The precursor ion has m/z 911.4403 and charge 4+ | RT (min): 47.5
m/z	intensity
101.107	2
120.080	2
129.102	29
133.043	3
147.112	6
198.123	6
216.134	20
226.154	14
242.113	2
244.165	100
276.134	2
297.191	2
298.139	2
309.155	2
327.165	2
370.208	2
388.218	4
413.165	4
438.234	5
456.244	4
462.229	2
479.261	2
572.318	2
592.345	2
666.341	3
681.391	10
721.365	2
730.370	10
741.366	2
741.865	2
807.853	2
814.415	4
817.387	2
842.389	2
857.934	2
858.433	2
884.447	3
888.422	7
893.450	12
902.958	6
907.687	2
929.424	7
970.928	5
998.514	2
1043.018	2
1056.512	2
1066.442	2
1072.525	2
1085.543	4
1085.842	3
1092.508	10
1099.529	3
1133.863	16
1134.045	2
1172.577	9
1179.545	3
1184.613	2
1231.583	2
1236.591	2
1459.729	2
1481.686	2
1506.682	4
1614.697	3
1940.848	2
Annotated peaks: 147.112 is y1 +K | 244.165 is y2 +P | 456.244 is y4 +PD | 681.391 is y6 +PK | 998.514 is y9 +STE | 1085.543 is y10 +S | 1172.577 is y11 +S | 929.424 is y17(2+) | 1092.508 is y21(2+) | 1085.842 is y32(3+) | 388.218 is b4 | 817.387 is b9 | 888.422 is b10 +A | 1056.512 is b12 +PA | 1184.613 is b13 +K | 666.341 is b14(2+) +F | 1459.729 is b15 +Q | 730.370 is b15(2+) | 814.415 is b17(2+) +PA | 857.934 is b18(2+) +S | 893.450 is b19(2+) +A | 1099.529 is b23(2+) | 1179.545 is b24(2+) +C(+57.02) | 1481.686 is b30(2+) | 1133.863 is b34(3+) | 129.102 is y1-H2O | 226.154 is y2-H2O | 438.234 is y4-H2O | 242.113 is b3-H2O | 370.208 is b4-H2O | 721.365 is b15-H2O(2+) | 884.447 is b19-H2O(2+) | 198.123 is internal SK-H2O | 216.134 is internal SK | 276.134 is internal FQ | 297.191 is internal PAK | 298.139 is internal PAE | 327.165 is internal SAPA | 413.165 is internal PAED | 572.318 is internal PAKFQ | 101.107 is Imm-K | 120.080 is Imm-F | 133.043 is Imm-C(cam) | 858.433 is b18(2+)+i
Candidates, best first:
#1 ATSKPMGGSAPAKFQPASAPAEDC(+57.02)ISSSTEPKPDPK	99%
PTMs: carbamidomethylation on C24
Monoisotopic mass: 3641.7342 Da
Precursor error: -0.6 ppm
Explained intensity: 87%
From protein: Cytoskeleton-associated protein 5 (CKAP5, Q14008)
Protein positions: 1090-1125
Protein's organism: Homo sapiens
Measured neutral mass: 3641.732 Da

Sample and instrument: Sampled organism(s): Homo sapiens. The sample: method: strong cation exchange fractionation; extract: strong cation exchange peptide fraction; fraction: SCX fraction 5. Peptides were produced with trypsin as the protease. MS2 fragmentation method: HCD.